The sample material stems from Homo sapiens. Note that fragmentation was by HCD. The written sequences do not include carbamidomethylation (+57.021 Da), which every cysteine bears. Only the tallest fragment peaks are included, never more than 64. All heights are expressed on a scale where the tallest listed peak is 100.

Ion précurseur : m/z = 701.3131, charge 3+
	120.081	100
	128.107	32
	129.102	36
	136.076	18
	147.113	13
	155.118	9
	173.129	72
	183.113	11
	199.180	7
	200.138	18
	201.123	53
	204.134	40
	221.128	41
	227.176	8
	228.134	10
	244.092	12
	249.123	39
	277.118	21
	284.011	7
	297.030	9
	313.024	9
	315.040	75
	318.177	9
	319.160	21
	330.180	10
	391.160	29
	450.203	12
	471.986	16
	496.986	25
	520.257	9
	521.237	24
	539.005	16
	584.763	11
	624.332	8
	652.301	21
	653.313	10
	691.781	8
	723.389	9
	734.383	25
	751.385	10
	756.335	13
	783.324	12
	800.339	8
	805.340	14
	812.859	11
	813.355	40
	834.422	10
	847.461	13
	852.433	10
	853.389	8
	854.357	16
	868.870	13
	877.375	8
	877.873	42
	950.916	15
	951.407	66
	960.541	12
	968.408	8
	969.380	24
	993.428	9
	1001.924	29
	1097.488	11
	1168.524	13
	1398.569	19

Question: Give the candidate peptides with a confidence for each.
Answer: VTFENIDDAKDAMMAMN[+0.9840]GK [0.99]

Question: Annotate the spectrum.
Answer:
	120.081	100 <imm(F)>
	128.107	32 <?>
	129.102	36 <y1-H2O>
	136.076	18 <?>
	147.113	13 <y1>
	155.118	9 <?>
	173.129	72 <a2>
	183.113	11 <b2-H2O>
	199.180	7 <?>
	200.138	18 <AK internal>
	201.123	53 <b2>
	204.134	40 <y2>
	221.128	41 <TF-CO internal>
	227.176	8 <?>
	228.134	10 <NI internal>
	244.092	12 <EN internal>
	249.123	39 <TF internal>
	277.118	21 <FE internal>
	284.011	7 <?>
	297.030	9 <?>
	313.024	9 <?>
	315.040	75 <?>
	318.177	9 <?>
	319.160	21 <y3>
	330.180	10 <b3-H2O>
	391.160	29 <FEN internal>
	450.203	12 <y4>
	471.986	16 <?>
	496.986	25 <?>
	520.257	9 <?>
	521.237	24 <y5>
	539.005	16 <?>
	584.763	11 <y11++>
	624.332	8 <?>
	652.301	21 <?>
	653.313	10 <?>
	691.781	8 <?>
	723.389	9 <?>
	734.383	25 <?>
	751.385	10 <?>
	756.335	13 <y14++>
	783.324	12 <y7>
	800.339	8 <?>
	805.340	14 <?>
	812.859	11 <?>
	813.355	40 <y15++>
	834.422	10 <?>
	847.461	13 <?>
	852.433	10 <?>
	853.389	8 <?>
	854.357	16 <y8>
	868.870	13 <y16-H2O++>
	877.375	8 <?>
	877.873	42 <y16++>
	950.916	15 <?>
	951.407	66 <y17++>
	960.541	12 <?>
	968.408	8 <?>
	969.380	24 <y9>
	993.428	9 <y18-NH3++>
	1001.924	29 <y18++>
	1097.488	11 <y10>
	1168.524	13 <y11>
	1398.569	19 <y13>

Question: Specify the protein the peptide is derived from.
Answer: Cold-inducible RNA-binding protein (CIRBP, Q14011), residues 52 to 70.

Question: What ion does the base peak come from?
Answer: m/z 120.081, ion imm(F), the immonium ion of phenylalanine.